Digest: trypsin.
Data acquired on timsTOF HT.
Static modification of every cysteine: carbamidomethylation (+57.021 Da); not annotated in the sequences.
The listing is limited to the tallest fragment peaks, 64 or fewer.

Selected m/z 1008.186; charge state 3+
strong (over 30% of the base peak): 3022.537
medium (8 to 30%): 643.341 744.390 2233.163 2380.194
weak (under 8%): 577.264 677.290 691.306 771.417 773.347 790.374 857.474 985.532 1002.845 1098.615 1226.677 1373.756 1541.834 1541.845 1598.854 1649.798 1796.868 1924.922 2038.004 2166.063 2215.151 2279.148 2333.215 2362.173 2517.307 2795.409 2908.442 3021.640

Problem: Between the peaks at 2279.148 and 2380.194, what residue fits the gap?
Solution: The two peaks differ by 101.046; this matches threonine (T), residue mass 101.048.

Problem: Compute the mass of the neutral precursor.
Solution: In daltons, 3021.536, from (m/z − 1.00728) × 3.

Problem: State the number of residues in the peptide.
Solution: It contains 28 residues.

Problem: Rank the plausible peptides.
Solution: INYDANVPTDHLAGPAFQIQITPPSTNK [high, 99%]

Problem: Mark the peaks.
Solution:
b5: 577.26
y6: 643.34
b6: 691.31
y7: 744.39
y14^2+: 771.42
b7-NH3: 773.35
b7: 790.37
y8: 857.47
y9: 985.53
y10: 1098.62
y11: 1226.68
y14: 1541.83
y15: 1598.85
b16: 1649.80
b17: 1796.87
b18: 1924.92
b19: 2038.00
b20: 2166.06
y21-H2O: 2215.15
y21: 2233.16
b21: 2279.15
b22-H2O: 2362.17
b22: 2380.19
y24: 2517.31
y26: 2795.41
prec: 3022.54

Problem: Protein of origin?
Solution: GEVED domain-containing protein (D1631_15790, A0A3M7TI95), residues 2226 to 2253; number of other genes with the same peptide: 1.

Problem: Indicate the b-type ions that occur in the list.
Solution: b5, b6, b7, b16, b17, b18, b19, b20, b21 and b22.